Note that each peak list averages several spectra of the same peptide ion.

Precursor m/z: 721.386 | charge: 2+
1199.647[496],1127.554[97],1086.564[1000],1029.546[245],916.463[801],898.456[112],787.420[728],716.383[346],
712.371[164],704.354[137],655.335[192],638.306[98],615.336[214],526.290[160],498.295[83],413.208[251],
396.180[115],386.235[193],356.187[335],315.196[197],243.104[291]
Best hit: NQLGLEATTQAPAK
Certainty: 99%
Lower-ranked matches: nothing close
Elemental formula: C61H104N18O22
Share of listed intensity explained: 98%
Peaks accounted for:
1086.564  y11
916.463  y9
787.420  y8
1199.647  y12
716.383  y7
356.187  b3
243.104  b2
413.208  b4
1029.546  y10
615.336  y6
315.196  y3
386.235  y4
655.335  b6
712.371  precursor-H2O²⁺
526.290  b5
396.180  b4-NH3
898.456  y9-H2O
638.306  b6-NH3
1127.554  b11
498.295  a5

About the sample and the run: Source organism: Zea mays. The method of fragmentation was CID.